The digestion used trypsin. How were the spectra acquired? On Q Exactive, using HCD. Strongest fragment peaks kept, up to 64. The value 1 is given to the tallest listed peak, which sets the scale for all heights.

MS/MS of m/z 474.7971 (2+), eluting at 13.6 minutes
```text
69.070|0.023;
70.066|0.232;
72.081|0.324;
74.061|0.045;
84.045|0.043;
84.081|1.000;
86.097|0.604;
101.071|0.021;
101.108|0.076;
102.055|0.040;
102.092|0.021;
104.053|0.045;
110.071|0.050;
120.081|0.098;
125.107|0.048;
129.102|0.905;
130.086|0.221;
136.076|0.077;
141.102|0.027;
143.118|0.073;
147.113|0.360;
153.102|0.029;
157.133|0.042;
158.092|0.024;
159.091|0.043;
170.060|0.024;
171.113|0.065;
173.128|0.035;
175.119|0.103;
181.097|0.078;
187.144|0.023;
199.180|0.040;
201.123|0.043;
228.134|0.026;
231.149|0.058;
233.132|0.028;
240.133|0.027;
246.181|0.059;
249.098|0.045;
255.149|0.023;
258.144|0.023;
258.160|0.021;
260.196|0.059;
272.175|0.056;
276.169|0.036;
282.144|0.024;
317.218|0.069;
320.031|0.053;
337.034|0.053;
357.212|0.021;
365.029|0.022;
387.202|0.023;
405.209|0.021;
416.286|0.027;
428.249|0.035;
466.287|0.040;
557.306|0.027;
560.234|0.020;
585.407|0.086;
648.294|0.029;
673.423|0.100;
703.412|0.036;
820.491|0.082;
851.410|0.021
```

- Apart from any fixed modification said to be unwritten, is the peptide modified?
  The answer is no.

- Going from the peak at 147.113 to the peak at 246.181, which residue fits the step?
  Delta = 99.068; match: valine (V) (residue mass 99.068).

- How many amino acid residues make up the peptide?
  9 residues.

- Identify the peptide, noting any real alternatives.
  KFGTVVAVK (prob. 99%)

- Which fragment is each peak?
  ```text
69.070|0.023 unknown;
70.066|0.232 unknown;
72.081|0.324 V immonium;
74.061|0.045 T immonium;
84.045|0.043 unknown;
84.081|1.000 K-NH3 immonium;
86.097|0.604 unknown;
101.071|0.021 unknown;
101.108|0.076 a1;
102.055|0.040 unknown;
102.092|0.021 unknown;
104.053|0.045 unknown;
110.071|0.050 unknown;
120.081|0.098 F immonium;
125.107|0.048 unknown;
129.102|0.905 y1-H2O;
130.086|0.221 y1-NH3;
136.076|0.077 unknown;
141.102|0.027 unknown;
143.118|0.073 unknown;
147.113|0.360 y1;
153.102|0.029 unknown;
157.133|0.042 unknown;
158.092|0.024 unknown;
159.091|0.043 unknown;
170.060|0.024 unknown;
171.113|0.065 unknown;
173.128|0.035 unknown;
175.119|0.103 unknown;
181.097|0.078 unknown;
187.144|0.023 unknown;
199.180|0.040 unknown;
201.123|0.043 unknown;
228.134|0.026 unknown;
231.149|0.058 unknown;
233.132|0.028 unknown;
240.133|0.027 int. GTV-H2O;
246.181|0.059 y2;
249.098|0.045 unknown;
255.149|0.023 unknown;
258.144|0.023 int. GTV;
258.160|0.021 b2-H2O;
260.196|0.059 unknown;
272.175|0.056 unknown;
276.169|0.036 b2;
282.144|0.024 unknown;
317.218|0.069 y3;
320.031|0.053 unknown;
337.034|0.053 unknown;
357.212|0.021 int. GTVV;
365.029|0.022 unknown;
387.202|0.023 unknown;
405.209|0.021 int. FGTV;
416.286|0.027 y4;
428.249|0.035 unknown;
466.287|0.040 precursor-NH3^2+;
557.306|0.027 unknown;
560.234|0.020 unknown;
585.407|0.086 unknown;
648.294|0.029 unknown;
673.423|0.100 y7;
703.412|0.036 b7;
820.491|0.082 y8;
851.410|0.021 unknown
```

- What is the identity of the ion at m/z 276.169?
  m/z 276.169 corresponds to b2, i.e. the first 2 residues (KF), charge 1+.

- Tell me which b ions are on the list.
  b2 and b7.

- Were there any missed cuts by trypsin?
  1 missed, following K1.